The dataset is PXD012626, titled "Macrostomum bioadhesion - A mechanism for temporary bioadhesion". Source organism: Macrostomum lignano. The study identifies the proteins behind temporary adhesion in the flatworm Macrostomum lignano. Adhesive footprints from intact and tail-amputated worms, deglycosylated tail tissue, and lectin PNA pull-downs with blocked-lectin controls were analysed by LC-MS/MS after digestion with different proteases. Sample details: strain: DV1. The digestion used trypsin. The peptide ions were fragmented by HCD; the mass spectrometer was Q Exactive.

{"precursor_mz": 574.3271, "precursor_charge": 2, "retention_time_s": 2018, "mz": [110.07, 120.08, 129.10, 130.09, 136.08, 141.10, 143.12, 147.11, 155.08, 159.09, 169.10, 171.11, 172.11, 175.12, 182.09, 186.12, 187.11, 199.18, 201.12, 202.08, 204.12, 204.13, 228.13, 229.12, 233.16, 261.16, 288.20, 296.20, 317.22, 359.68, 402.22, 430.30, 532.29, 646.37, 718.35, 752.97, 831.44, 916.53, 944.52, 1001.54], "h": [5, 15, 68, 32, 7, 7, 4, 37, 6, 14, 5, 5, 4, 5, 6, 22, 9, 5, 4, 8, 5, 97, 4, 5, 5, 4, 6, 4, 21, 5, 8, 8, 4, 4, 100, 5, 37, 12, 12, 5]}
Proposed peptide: LFRDADILGK
Match confidence: 0.99
Mods: none
Calculated monoisotopic mass: 1146.6397 Da
Precursor mass error: -0.1 ppm
Intensity explained: 83%
Peptide ends: one end was not made by the enzyme
What each peak is:
ion	m/z
y1	147.11
y2	204.13
y3	317.22
y4	430.30
b2	261.16
b4	532.29
b6	718.35
b6(2+)	359.68
b7	831.44
b8	944.52
b9	1001.54
y1-H2O	129.10
y1-NH3	130.09
y2-H2O	186.12
y2-NH3	187.11
a2	233.16
a8	916.53
LG-CO internal	143.12
LG internal	171.11
DI-CO internal	201.12
DI internal	229.12
imm. F	120.08